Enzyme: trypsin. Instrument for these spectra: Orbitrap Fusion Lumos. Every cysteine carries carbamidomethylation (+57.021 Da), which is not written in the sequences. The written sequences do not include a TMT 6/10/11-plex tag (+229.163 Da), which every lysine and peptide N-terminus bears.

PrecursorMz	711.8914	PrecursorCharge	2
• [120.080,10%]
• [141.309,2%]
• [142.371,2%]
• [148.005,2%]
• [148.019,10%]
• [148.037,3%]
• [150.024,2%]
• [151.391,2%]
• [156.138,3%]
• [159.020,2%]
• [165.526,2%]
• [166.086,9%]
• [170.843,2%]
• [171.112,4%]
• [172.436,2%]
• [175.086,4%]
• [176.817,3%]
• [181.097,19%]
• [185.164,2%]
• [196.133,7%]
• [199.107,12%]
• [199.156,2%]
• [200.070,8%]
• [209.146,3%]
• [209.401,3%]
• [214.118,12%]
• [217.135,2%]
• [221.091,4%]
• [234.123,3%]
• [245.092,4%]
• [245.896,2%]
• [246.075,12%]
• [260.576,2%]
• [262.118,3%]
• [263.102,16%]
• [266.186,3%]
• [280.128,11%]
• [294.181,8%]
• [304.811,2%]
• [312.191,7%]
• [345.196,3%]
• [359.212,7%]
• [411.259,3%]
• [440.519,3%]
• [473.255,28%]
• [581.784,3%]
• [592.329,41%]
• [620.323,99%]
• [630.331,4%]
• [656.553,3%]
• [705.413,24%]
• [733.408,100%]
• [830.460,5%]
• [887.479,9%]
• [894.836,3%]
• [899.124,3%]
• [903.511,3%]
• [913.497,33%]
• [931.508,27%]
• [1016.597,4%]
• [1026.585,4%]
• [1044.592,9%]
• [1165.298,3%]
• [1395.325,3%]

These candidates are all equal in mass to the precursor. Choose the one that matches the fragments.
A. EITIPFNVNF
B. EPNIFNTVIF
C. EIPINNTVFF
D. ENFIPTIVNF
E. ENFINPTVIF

Option: D; peptide: ENFIPTIVNF. Matching the b and y ions to the spectrum gives 4 for A, 3 for B, 2 for C, 9 for D and 5 for E.

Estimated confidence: 99%
Marked peaks:
- 120.08: imm F
- 166.09: y1
- 171.11: int PT-CO
- 181.10: int PT-H2O
- 199.11: int PT
- 214.12: int VN
- 262.12: y2-H2O
- 263.10: y2-NH3
- 280.13: y2
- 294.18: int IPT-H2O
- 312.19: int IPT
- 359.21: b1
- 411.26: int PTIV
- 473.26: b2
- 592.33: a3
- 620.32: b3
- 705.41: a4
- 733.41: b4
- 830.46: b5
- 903.51: a6
- 913.50: b6-H2O
- 931.51: b6
- 1016.60: a7
- 1026.59: b7-H2O
- 1044.59: b7